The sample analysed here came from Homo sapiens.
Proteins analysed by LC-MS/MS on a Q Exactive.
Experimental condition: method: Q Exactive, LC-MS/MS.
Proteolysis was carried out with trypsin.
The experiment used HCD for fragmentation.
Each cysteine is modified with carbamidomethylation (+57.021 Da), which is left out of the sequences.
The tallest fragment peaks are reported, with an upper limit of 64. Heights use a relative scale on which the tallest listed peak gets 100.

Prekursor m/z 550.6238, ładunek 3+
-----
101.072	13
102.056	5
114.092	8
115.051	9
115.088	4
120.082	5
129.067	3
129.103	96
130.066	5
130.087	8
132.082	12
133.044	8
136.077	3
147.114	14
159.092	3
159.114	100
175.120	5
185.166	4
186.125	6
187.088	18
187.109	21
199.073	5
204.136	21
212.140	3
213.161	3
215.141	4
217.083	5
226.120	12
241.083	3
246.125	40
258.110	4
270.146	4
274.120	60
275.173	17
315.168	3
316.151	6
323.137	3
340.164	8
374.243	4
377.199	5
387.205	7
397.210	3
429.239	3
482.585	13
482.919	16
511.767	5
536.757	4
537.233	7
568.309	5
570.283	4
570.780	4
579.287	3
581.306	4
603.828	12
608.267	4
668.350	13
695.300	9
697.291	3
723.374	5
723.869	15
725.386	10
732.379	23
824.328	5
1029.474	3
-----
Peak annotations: 159.114 a2, 129.103 y1-H2O, 732.379 y13++, 187.109 b2, 204.136 y2, 275.173 y3, 723.869 b13++, 147.114 y1, 668.350 y12++, 101.072 immonium Q, 603.828 y11++, 133.044 immonium C(cam), 130.087 y1-NH3, 186.125 y2-H2O, 568.309 y10++, 102.056 immonium E, 120.082 immonium F, 723.374 y13-H2O++, 511.767 y9++, 374.243 y4, 315.168 b3
Top hit: SVQEALRFGCQVAGK
Estimated probability: 99%
Mods: only the fixed ones
Molecular formula: C70H116N22O22S
Organism: Homo sapiens
Measured neutral mass: 1648.850 Da
Residues the ladder does not order: S1-V2, R7-Q11